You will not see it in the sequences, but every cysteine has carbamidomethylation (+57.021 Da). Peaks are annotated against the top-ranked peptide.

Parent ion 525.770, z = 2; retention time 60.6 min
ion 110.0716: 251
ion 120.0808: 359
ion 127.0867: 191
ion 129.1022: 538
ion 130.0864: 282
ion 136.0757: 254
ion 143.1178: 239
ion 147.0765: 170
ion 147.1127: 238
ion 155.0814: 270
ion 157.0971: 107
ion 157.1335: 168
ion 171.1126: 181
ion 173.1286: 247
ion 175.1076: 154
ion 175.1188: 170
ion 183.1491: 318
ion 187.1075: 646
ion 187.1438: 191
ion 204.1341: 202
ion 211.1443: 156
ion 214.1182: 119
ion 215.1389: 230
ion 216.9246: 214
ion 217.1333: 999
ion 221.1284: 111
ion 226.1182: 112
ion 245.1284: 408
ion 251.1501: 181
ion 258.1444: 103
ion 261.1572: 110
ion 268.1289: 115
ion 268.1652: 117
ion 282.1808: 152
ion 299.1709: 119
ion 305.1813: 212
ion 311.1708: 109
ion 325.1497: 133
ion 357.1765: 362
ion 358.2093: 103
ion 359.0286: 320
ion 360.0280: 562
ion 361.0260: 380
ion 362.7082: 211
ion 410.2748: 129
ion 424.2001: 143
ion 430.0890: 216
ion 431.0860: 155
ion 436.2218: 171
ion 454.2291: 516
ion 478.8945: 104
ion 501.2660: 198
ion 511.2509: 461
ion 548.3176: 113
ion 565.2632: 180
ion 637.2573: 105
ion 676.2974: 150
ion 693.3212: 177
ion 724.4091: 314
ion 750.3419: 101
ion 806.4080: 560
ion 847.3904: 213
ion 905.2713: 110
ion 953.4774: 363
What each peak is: 147.1127 = y1 +K | 204.1341 = y2 +G | 305.1813 = y3 +T | 436.2218 = y4 +M | 565.2632 = y5 +E | 693.3212 = y6 +Q | 806.4080 = y7 +L | 953.4774 = y8 +F | 245.1284 = b2 +PF | 358.2093 = b3 +L | 129.1022 = y1-H2O | 130.0864 = y1-NH3 | 187.1075 = y2-NH3 | 676.2974 = y6-NH3 | 217.1333 = a2 | 120.0808 = imm. F
Hits:
- PFLQEMTGK - 99%
Calculated mass: 1049.5216 Da; Share of listed intensity explained: 37%; Organism: Phaffia rhodozyma; Order not fixed by the main ion series: none

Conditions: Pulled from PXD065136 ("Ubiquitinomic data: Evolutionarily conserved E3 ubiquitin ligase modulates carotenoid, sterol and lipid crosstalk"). The sample is from Phaffia rhodozyma. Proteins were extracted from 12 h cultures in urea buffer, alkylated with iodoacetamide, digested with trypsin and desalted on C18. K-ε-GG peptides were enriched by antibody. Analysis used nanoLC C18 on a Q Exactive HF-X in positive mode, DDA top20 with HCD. Experimental condition: strain: CBS 6938; genotype: wild type; material: cells; time: 12 h culture; extract: K-ε-GG ubiquitin remnant peptide enrichment. Protein cleavage by trypsin. Fragmentation by HCD; spectra measured on Q Exactive HF-X.